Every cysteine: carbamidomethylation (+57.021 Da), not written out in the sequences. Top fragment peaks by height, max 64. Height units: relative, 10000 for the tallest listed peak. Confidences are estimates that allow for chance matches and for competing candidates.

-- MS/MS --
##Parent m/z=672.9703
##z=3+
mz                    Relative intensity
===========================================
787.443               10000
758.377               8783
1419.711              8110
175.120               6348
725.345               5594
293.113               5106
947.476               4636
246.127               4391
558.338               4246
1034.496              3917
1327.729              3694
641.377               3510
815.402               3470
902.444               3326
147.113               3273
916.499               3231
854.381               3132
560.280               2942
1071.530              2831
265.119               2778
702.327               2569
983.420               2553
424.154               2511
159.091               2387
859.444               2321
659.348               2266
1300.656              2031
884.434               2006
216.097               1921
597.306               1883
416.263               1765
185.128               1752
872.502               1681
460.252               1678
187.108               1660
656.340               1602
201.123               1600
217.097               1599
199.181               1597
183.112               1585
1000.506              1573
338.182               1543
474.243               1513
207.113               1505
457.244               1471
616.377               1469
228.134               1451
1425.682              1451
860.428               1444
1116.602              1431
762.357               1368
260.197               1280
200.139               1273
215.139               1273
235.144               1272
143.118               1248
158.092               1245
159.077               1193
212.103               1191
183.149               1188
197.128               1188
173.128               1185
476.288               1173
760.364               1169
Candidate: YEMITANCSCGNSIQIR (very high)
Mods: only the fixed ones | Chemical formula: C81H133N25O29S3 | Precursor error: +1.4 ppm | Intensity explained: 27% | Bonds covered: 8 of 16 | Observed mass: 2015.889 Da | Residues the ladder does not order: Y1-E2, I4-C8, G11-N12, S13-I14, Q15-I16
Fragment assignments: 158.092 (y1-17); 175.120 (y1); 265.119 (a2); 293.113 (b2); 416.263 (y3); 424.154 (b3); 474.243 (y8^2); 616.377 (y5); 787.443 (y7); 854.381 (y15-17^2); 947.476 (y8); 1034.496 (y9)

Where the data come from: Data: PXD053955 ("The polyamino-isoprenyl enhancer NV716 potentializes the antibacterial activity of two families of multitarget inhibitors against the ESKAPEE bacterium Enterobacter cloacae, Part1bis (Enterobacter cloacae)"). Taxon: Enterobacter cloacae. Sample conditions: strain: ATCC 23355; material: cell lysate; extract: streptavidin enrichment of click-labelled proteins. The protein sample was treated with trypsin for digestion. The mass spectrometer was Q Exactive Plus. The software merged each recognised isotope cluster into one peak at charge 1.